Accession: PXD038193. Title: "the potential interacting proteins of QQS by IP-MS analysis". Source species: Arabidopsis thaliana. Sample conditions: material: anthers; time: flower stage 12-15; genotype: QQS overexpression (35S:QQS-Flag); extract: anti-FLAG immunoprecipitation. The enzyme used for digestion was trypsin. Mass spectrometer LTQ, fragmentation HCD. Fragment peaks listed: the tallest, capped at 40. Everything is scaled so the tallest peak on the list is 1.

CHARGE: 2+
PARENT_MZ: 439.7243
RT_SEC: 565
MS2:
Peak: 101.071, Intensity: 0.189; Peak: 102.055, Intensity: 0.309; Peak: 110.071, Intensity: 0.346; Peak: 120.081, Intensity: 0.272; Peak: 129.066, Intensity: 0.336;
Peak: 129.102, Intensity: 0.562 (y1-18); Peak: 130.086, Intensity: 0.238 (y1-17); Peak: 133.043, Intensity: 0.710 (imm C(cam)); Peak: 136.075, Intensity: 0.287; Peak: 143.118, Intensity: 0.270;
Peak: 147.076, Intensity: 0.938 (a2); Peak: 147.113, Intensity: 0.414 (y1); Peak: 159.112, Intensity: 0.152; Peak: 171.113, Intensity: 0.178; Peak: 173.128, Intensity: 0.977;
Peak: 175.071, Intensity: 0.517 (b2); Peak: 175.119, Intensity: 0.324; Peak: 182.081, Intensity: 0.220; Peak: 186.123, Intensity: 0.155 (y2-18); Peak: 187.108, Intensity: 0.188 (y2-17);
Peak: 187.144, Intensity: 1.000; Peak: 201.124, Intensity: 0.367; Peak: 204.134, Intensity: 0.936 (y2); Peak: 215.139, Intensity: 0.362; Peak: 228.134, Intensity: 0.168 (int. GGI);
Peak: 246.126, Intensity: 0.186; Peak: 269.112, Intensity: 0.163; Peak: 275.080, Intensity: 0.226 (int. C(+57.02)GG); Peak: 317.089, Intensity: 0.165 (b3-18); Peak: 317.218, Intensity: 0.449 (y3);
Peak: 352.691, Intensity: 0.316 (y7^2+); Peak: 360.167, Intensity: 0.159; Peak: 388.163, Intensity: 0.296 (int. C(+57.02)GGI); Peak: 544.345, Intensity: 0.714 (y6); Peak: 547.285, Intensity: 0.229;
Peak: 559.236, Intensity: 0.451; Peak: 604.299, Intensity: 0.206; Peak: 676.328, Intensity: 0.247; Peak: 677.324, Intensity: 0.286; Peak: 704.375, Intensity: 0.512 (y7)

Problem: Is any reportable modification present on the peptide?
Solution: Reportable modification: yes; carbamidomethylation on C3.

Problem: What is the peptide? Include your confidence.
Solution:
- SSC(+57.02)GGIIGK [very high, 99%]